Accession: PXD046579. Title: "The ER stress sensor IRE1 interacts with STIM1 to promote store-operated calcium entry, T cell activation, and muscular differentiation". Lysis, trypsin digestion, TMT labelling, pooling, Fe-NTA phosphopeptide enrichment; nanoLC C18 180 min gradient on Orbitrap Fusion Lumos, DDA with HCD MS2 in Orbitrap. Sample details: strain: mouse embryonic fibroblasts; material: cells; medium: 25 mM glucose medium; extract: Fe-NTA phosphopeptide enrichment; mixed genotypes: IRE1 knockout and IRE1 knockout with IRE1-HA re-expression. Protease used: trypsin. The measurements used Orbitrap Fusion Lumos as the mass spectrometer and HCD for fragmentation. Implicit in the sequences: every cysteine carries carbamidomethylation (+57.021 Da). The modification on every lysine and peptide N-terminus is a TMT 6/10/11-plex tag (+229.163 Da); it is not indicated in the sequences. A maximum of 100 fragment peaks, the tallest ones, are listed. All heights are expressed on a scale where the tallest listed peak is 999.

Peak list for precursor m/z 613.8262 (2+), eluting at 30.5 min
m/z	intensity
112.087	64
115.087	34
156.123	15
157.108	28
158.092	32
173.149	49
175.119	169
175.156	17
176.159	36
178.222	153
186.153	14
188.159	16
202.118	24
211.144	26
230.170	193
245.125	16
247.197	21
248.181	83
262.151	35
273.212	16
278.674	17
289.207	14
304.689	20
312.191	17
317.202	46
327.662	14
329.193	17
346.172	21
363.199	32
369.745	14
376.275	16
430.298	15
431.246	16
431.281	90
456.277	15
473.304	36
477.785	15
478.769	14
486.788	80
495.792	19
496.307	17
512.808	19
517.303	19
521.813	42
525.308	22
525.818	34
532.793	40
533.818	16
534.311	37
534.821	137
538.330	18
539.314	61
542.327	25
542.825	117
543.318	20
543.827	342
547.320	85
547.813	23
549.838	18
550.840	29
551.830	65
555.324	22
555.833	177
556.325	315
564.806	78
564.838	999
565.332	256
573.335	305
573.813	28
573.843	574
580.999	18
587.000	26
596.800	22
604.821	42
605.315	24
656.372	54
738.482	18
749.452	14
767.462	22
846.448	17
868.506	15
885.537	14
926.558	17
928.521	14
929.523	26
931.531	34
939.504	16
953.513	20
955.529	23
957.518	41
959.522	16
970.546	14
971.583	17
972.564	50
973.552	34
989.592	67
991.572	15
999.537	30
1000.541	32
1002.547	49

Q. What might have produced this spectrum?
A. SRT(+79.97)PLTSR
Certainty: 99%
Other possibilities: nothing close

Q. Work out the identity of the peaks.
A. y1 175.119; y2 262.151; y3 363.199; y5 573.335; b1 317.202; b2 473.304; y1-H2O 157.108; y1-NH3 158.092; y2-NH3 245.125; y3-NH3 346.172; y5-H2O 555.324; y6-H3PO4 656.372; b2-NH3 456.277; b5-H2O 846.448; b7-H3PO4^2 477.785; a1 289.207; parent-H3PO4^2 564.838; parent-H2O^2 604.821; parent-NH3^2 605.315; internal PLT 312.191; immonium R-NH3 112.087; cleaved tag 230.170

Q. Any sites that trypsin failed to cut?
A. Yes, 1; the enzyme did not cut after R2.

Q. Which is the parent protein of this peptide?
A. Serine/arginine repetitive matrix protein 2 (Srrm2, Q8BTI8), residues 1798 to 1805.